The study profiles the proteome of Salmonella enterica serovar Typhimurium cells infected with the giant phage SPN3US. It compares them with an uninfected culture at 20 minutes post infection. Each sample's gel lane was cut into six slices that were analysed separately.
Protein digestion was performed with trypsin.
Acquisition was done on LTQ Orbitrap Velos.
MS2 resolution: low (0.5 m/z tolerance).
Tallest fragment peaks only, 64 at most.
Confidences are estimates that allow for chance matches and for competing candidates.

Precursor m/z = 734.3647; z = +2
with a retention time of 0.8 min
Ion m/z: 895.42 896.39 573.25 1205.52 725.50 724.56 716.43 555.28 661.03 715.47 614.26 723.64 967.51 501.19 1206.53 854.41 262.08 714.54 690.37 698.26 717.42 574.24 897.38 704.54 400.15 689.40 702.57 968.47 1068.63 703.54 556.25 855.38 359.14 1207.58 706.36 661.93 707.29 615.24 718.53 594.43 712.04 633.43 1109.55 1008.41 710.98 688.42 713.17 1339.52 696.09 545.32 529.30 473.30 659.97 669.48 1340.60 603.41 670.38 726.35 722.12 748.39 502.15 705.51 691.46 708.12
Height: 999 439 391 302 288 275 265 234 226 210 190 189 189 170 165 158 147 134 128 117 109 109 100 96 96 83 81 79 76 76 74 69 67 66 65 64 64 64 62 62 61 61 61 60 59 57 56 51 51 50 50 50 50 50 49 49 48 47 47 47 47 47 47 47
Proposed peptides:
#1 KDDTIPAIITHDE [50%]
#2 KDDTIPALITHDE [50%]
The I/L forms fit the peaks equally well.
Neutral mass: 1466.715 Da
Annotation (top candidate):
ion	m/z
y8	895.42
y8 iso1	896.39
b5	573.25
b11	1205.52
prec-H2O++	725.50
b5-H2O	555.28
b12++	661.03
y5	614.26
b9	967.51
y4	501.19
b8	854.41
b5 iso1	574.24
y3	400.15
b9 iso1	968.47
b10	1068.63
b8 iso1	855.38
b3	359.14
y5 iso1	615.24
y10	1109.55
y9	1008.41
y12	1339.52
a5	545.32
y12 iso1	1340.60
y4 iso1	502.15